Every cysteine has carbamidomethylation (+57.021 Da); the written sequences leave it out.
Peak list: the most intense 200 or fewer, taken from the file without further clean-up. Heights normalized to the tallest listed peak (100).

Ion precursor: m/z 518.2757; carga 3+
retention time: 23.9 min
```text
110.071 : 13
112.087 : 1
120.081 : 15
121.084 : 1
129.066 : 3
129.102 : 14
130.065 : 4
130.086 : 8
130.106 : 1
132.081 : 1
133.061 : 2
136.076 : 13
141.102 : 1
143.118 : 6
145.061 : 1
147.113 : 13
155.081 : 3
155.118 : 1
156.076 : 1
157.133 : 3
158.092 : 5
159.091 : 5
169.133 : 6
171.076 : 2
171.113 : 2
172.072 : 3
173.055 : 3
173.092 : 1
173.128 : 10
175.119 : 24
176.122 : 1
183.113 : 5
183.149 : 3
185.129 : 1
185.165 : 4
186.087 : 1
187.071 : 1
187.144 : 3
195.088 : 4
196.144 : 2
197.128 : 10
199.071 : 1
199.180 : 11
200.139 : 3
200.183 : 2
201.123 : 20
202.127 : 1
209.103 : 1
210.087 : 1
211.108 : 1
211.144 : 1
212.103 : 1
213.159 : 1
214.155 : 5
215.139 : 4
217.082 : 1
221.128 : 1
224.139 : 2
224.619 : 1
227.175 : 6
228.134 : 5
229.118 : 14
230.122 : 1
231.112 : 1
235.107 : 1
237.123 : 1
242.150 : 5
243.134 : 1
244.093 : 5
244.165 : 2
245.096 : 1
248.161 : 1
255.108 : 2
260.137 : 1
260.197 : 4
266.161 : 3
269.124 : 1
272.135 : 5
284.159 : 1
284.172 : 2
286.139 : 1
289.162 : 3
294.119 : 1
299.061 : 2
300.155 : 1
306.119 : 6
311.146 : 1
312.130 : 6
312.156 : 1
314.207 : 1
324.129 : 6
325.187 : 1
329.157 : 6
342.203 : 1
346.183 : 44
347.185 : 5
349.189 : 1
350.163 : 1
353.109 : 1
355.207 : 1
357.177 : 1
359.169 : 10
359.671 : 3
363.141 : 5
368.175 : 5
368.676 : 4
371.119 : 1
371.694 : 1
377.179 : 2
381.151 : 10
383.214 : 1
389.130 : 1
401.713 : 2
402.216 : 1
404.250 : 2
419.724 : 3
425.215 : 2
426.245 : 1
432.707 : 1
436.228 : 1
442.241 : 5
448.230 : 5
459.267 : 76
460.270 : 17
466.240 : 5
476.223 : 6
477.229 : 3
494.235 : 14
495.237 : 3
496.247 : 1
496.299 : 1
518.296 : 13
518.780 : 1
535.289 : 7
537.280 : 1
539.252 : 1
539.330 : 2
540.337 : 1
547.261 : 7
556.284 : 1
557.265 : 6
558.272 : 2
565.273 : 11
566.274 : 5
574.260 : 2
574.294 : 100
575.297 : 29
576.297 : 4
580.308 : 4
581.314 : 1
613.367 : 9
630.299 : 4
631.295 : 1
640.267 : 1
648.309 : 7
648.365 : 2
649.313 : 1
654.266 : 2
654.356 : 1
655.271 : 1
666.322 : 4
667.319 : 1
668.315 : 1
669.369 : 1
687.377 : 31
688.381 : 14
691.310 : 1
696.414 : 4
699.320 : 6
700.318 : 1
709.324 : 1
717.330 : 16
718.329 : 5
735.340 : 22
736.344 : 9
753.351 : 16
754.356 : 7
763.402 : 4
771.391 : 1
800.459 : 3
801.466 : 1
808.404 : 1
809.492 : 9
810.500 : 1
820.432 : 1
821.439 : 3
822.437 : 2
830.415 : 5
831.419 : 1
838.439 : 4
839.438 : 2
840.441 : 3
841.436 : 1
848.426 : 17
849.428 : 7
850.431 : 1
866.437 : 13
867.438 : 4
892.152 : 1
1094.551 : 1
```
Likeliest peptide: EGHGIATSLIDLGNR
Certainty: 0.99
PTMs: none
Elemental formula: C65H109N21O23
Calculated mass: 1551.8005 Da
Mass error: +3.1 ppm
Matched intensity: 67%
Neutral mass: 1551.805 Da
Order not shown by the fragments: E1-G2
Marked peaks: y1 175.119 | y2 289.162 | y3 346.183 | y4 459.267 | y5 574.294 | y6 687.377 | y7 800.459 | b2 187.071 | b3 324.129 | b4 381.151 | b5 494.235 | b6 565.273 | b7 666.322 | b8 753.351 | b8++ 377.179 | b9 866.437 | b11 1094.551 | y1-NH3 158.092 | y2-NH3 272.135 | y3-NH3 329.157 | y4-NH3 442.241 | y5-H2O 556.284 | y5-NH3 557.265 | y6-H2O 669.369 | b3-H2O 306.119 | b4-H2O 363.141 | b5-H2O 476.223 | b6-H2O 547.261 | b7-H2O 648.309 | b8-H2O 735.340 | b8-H2O++ 368.175 | b9-H2O 848.426 | a5 466.240 | a6 537.280 | a9 838.439 | internal-GI-CO 143.118 | internal-AT-H2O 155.081 | internal-IA-CO 157.133 | internal-GI 171.113 | internal-GN 172.072 | internal-AT 173.092 | internal-SL-CO 173.128 | internal-SL-H2O 183.113 | internal-IA 185.129 | internal-GH 195.088 | internal-LI-CO 199.180 | internal-SL 201.123 | internal-LI 227.175 | internal-ID 229.118 | internal-GIA 242.150 | internal-DLG 286.139 | internal-SLI 314.207 | internal-LID 342.203 | imm. H 110.071 | imm. R-NH3 112.087 | y1 isotope 176.122 | internal-LI-CO isotope 200.183 | internal-SL isotope 202.127 | internal-ID isotope 230.122 | y3 isotope 347.185 | b8-H2O++ isotope 368.676 | y4 isotope 460.270 | b5-H2O isotope 477.229 | b5 isotope 495.237 | y5-NH3 isotope 558.272 | b6 isotope 566.274 | y5 isotope 575.297 | y5 2nd isotope 576.297 | b7-H2O isotope 649.313 | b7 isotope 667.319 | y6 isotope 688.381 | b8-H2O isotope 736.344 | b8 isotope 754.356 | y7 isotope 801.466 | a9 isotope 839.438 | b9-H2O isotope 849.428 | b9-H2O 2nd isotope 850.431 | b9 isotope 867.438

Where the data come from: The protease here was trypsin. The instrument in this experiment was Q Exactive; ions were fragmented by HCD.